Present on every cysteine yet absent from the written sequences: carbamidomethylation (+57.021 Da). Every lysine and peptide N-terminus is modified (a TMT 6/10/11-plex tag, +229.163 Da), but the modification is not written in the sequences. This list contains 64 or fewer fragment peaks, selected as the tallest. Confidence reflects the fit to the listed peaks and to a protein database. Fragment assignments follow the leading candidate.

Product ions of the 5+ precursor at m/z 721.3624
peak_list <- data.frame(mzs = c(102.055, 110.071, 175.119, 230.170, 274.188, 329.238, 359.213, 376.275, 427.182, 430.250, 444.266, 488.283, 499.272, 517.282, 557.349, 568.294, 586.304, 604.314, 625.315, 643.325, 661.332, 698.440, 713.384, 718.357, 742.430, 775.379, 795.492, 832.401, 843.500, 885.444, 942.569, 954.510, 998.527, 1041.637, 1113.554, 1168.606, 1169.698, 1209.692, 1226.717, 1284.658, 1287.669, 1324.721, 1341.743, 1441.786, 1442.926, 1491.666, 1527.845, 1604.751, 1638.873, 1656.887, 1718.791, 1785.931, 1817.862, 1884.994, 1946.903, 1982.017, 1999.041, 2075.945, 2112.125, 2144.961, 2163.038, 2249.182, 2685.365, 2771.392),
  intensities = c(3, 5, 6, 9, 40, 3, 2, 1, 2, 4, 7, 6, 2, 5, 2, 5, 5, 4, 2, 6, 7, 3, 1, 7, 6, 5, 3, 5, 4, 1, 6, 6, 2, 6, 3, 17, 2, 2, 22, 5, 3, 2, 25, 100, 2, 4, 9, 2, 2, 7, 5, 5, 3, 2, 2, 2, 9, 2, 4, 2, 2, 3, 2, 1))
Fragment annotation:
175.119 → y1 +R
843.500 → y5
942.569 → y6 +V
1041.637 → y7 +V
1169.698 → y8 +Q
1226.717 → y9 +G
1341.743 → y10 +D
1527.845 → y12 +SV
1656.887 → y13 +E
1785.931 → y14 +E
1884.994 → y15 +V
1999.041 → y16 +N
2112.125 → y17 +I
2249.182 → y18 +H
2771.392 → y23
359.213 → b1 +E
430.250 → b2 +A
517.282 → b3 +S
604.314 → b4 +S
661.332 → b5 +G
718.357 → b6 +G
775.379 → b7 +G
832.401 → b8 +G
1491.666 → b14
1604.751 → b15 +I
1718.791 → b16 +N
1817.862 → b17 +V
1946.903 → b18 +E
2075.945 → b19 +E
1209.692 → y9-NH3
1324.721 → y10-NH3
1638.873 → y13-H2O
1982.017 → y16-NH3
499.272 → b3-H2O
586.304 → b4-H2O
643.325 → b5-H2O
2144.961 → b20-H2O
102.055 → E immonium
110.071 → H immonium
230.170 → whole tag
Likeliest peptide: EASSGGGGSSSNFHINVEESVDGQVVSSHKR [99%]
Mods: only the fixed ones
Molecular formula: C144[13C]8H242N44[15N]2O55
Monoisotopic mass: 3601.7763 Da
Cleavages seen: 22 of 30
Source protein: Keratin, type I cytoskeletal 15 (KRT15, P19012)
Taxon: Homo sapiens

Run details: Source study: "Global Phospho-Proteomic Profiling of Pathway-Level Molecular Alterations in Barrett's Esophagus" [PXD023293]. The sample was obtained from Homo sapiens. The sample: material: esophageal biopsy; multiplexed: Barrett's esophagus, paired adjacent normal and non-Barrett's control biopsies. Proteolysis: trypsin. The instrument was Q Exactive HF-X. Charge deconvolution was applied to those fragments whose charge was readable.